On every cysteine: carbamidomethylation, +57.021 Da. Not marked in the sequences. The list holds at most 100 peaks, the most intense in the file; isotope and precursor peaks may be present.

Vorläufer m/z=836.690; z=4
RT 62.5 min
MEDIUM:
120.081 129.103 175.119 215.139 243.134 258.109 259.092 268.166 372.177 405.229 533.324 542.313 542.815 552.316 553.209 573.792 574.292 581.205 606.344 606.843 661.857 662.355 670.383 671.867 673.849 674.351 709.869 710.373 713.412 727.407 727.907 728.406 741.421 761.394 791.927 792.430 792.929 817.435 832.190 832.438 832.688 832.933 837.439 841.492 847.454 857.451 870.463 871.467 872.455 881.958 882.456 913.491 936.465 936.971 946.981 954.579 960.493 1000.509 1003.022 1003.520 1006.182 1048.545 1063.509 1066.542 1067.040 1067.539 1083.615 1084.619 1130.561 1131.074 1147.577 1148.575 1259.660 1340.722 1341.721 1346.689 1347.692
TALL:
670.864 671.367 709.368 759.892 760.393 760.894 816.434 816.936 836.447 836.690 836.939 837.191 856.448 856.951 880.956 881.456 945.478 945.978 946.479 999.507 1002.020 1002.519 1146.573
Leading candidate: LSKVREQLEQELEELTASLFEEAHKMVR via the M+1 peak
Confidence: fairly high
PTMs: none
Monoisotopic mass: 3341.7289 Da
Backbone bonds with an ion: 20 of 27
Source protein: Guanine nucleotide exchange factor for Rab-3A (RAB3IL1, Q8TBN0)
Location: 100-127
Precursor neutral mass: 3342.731 Da (M+1 peak)
Order not fixed by the main ion series: L1-Q7, M26-V27
Annotation:
y13^2+: 759.89
y16^2+ M+1: 945.98
y16^2+: 945.48
parent^4+ M+2: 836.94
y13^2+ M+1: 760.39
parent^4+ M+1: 836.69
b11^2+: 670.86
y15^2+: 880.96
y15^2+ M+1: 881.46
b11^2+ M+1: 671.37
parent^4+ M+3: 837.19
y17^2+ M+1: 1002.52
y16^2+ M+2: 946.48
y12^2+: 709.37
y14^2+ M+1: 816.94
y14^2+: 816.43
y9: 1146.57
y17^2+: 1002.02
b14^2+: 856.45
y13^2+ M+2: 760.89
y8: 999.51
b14^2+ M+1: 856.95
parent^4+: 836.45
y12^2+ M+1: 709.87
y11^2+: 673.85
b9: 1083.62
y15^2+ M+2: 881.96
y17^2+ M+2: 1003.02
b12^2+ M+1: 727.91
y9 M+1: 1147.58
b10^2+: 606.34
parent-17^4+ M+2: 832.69
b12^2+: 727.41
b13^2+: 791.93
parent-17^4+ M+1: 832.44
y14^2+ M+2: 817.44
b13^2+ M+1: 792.43
y7: 870.46
y5: 670.38
y18^2+ M+1: 1067.04
y1: 175.12
y18^2+: 1066.54
y4: 533.32
y6: 741.42
y11^2+ M+1: 674.35
parent-17^4+: 832.19
b11^2+ M+2: 671.87
b9^2+: 542.31
y9^2+: 573.79
b10^2+ M+1: 606.84
y8 M+1: 1000.51
y11 M+1: 1347.69
b11-17^2+: 662.36
y3: 405.23
b9 M+1: 1084.62
b7: 841.49
internal-LT: 215.14
y18^2+ M+2: 1067.54
y11: 1346.69
b14^2+ M+2: 857.45
y12^2+ M+2: 710.37
internal-EQ: 258.11
b11: 1340.72
internal-LE: 243.13
b8: 954.58
b12^2+ M+2: 728.41
y16-18^2+: 936.47
internal-ELE: 372.18
b9^2+ M+1: 542.82
y16^2+ M+3: 946.98
b11 M+1: 1341.72
y13^2+ M+3: 761.39
y10: 1259.66
b13^2+ M+2: 792.93
b11-18^2+: 661.86
y16-18^2+ M+1: 936.97
y9^2+ M+1: 574.29
F immonium: 120.08
y9 M+2: 1148.58
y17^2+ M+3: 1003.52
parent-17^4+ M+3: 832.93
internal-EE: 259.09
y7 M+1: 871.47
y15^2+ M+3: 882.46
y19^2+: 1130.56

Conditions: The sample was obtained from Homo sapiens. Proteolysis was carried out with trypsin. The data were collected using HCD fragmentation.